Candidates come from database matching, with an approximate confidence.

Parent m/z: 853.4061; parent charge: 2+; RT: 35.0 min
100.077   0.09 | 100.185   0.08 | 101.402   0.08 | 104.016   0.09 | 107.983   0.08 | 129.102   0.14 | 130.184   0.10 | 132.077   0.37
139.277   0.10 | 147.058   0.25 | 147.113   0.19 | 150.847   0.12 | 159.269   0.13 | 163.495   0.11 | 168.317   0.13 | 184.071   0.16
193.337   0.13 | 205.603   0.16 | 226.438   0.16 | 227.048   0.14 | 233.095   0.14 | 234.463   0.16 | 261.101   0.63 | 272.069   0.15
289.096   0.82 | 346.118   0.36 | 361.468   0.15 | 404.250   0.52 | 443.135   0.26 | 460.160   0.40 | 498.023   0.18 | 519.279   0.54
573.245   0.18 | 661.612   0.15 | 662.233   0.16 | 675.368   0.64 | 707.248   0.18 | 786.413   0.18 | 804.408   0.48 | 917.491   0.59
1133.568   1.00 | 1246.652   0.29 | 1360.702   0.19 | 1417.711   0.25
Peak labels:
y1-H2O: 129.102
y1: 147.113
a2: 261.101
b2-NH3: 272.069
b2: 289.096
b3: 346.118
y4: 404.250
b4-NH3: 443.135
b4: 460.160
y5: 519.279
b5: 573.245
y7: 675.368
y8: 804.408
y9: 917.491
y11: 1133.568
y12: 1246.652
y13: 1360.702
y14: 1417.711
Sequences that fit:
#1 NC(pam)GNLSEIEGVDGTVK 0.75

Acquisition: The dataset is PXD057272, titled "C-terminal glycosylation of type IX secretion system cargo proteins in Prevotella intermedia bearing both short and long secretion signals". The sample was sourced from Prevotella intermedia ATCC 25611 = DSM 20706. Sample details: strain: ATCC 25611; medium: brain-heart infusion and tryptic soy broth with hemin, vitamin K and cysteine; time: 24 h growth. Proteolysis: trypsin. These spectra were measured on Orbitrap Fusion Lumos.